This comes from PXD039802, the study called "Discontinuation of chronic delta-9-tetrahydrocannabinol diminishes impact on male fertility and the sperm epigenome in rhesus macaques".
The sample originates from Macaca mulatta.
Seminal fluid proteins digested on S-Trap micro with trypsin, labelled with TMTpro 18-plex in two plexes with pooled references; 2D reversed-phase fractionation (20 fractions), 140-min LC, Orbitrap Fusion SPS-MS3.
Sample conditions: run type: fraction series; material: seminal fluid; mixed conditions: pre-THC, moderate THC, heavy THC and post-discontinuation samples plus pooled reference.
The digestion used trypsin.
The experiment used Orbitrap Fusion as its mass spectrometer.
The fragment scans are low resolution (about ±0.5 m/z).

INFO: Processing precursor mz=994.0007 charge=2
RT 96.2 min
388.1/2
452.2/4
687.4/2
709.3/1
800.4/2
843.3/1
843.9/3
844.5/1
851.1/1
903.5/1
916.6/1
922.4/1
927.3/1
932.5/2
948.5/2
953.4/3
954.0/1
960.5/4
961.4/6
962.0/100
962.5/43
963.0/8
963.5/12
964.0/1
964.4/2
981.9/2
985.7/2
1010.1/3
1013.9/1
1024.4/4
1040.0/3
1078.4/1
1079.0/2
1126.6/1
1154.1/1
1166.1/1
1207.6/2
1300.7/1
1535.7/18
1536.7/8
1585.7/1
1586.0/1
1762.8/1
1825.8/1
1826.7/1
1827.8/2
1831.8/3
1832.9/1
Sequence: [TMTpro]-M[Oxidation]PC[Carbamidomethyl]AEDYLSVVLNR
Probability: 90%
Lower-ranked matches: -
Formula: C79[13C]7H140N20[15N]2O27S2
Calculated mass: 1985.9875 Da
Mass error: -0.3 ppm
Matched intensity: 18%
Neutral mass: 1985.987 Da
Identified fragments:
687.4 → y6+
963.5 → y8+
1535.7 → y13+
452.2 → b1+
1024.4 → b6+
1536.7 → y13+ M+1